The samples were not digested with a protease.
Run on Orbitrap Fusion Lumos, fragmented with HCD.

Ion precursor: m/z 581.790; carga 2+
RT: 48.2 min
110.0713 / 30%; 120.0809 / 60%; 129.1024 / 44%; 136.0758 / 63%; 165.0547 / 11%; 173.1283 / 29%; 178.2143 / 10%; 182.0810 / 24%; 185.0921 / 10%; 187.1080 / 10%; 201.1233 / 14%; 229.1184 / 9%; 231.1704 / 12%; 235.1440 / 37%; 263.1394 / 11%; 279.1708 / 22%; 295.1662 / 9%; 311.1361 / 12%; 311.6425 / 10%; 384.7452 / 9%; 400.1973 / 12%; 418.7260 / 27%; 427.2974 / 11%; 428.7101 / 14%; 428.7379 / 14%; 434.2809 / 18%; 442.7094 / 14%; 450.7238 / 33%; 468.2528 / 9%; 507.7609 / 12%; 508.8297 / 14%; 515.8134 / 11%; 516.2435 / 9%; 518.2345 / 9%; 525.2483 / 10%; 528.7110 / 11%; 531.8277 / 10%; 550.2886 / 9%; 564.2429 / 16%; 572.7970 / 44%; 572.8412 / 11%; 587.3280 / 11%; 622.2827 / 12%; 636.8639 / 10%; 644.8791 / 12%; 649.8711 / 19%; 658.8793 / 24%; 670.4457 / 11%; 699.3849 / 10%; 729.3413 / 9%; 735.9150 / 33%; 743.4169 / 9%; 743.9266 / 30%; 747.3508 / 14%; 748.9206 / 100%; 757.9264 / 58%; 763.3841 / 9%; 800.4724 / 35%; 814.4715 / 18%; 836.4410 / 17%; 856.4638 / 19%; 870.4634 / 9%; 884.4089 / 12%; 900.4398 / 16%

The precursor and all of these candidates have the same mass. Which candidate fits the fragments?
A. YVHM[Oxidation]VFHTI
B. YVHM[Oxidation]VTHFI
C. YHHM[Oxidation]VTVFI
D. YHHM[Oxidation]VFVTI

Answer: B
Matches (b and y ions) = 6 for A, 10 for B, 4 for C and 1 for D.

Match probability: 99%
Fragment assignments:
- 110.0713: Imm-H
- 120.0809: Imm-F
- 136.0758: Imm-Y
- 235.1440: a2
- 263.1394: b2
- 279.1708: y2
- 400.1973: b3
- 418.7260: y7-CH4SO^2
- 442.7094: b7^2
- 450.7238: y7^2
- 516.2435: b8^2
- 699.3849: y6-CH4SO
- 729.3413: b6-H2O
- 747.3508: b6
- 763.3841: y6
- 836.4410: y7-CH4SO
- 884.4089: b7
- 900.4398: y7